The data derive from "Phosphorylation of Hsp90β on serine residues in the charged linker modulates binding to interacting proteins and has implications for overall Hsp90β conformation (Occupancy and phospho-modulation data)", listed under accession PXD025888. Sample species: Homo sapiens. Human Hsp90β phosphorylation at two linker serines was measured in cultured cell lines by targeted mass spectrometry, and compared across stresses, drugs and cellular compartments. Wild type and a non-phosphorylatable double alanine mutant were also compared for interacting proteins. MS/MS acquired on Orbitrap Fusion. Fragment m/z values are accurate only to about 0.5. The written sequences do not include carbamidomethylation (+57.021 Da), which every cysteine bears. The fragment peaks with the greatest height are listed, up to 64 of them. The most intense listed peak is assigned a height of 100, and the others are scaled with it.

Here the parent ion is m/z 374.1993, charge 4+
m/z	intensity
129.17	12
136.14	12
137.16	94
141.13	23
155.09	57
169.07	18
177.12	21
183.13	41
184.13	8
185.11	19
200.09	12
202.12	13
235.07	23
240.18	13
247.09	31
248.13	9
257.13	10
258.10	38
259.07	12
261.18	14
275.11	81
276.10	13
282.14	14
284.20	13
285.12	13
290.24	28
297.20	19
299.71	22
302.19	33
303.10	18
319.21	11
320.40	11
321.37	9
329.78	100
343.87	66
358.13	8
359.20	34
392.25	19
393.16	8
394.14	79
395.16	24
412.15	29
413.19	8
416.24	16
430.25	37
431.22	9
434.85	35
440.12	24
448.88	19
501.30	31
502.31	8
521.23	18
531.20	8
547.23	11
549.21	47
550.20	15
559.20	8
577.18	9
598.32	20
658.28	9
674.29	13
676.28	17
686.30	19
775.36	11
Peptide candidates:
- HHHHHPLPAAGFK(+8) (0.99)
PTMs: a heavy SILAC label on K13
Source protein: 7SK snRNA methylphosphate capping enzyme (MEPCE, Q7L2J0)
Residues: 395-407
Neutral mass: 1492.768 Da
Stretches of unproven order: none
Marked peaks:
  137.16 y1-H2O
  275.11 b2
  394.14 b3-H2O
  343.87 b5²⁺
  155.09 y1
  549.21 b4
  430.25 y4
  359.20 y3
  302.19 y2
  247.09 a2
  501.30 y5
  412.15 b3
  395.16 b3-H2O iso1
  299.71 y6²⁺ or b7³⁺
  598.32 y6
  448.88 b7²⁺
  392.25 b6²⁺
  686.30 b5
  521.23 a4
  550.20 b4 iso1
  285.12 y2-NH3
  284.20 y2-H2O
  257.13 b2-H2O
  431.22 y4 iso1
  658.28 a5
  531.20 b4-H2O
  502.31 y5 iso1
  559.20 b10-H2O²⁺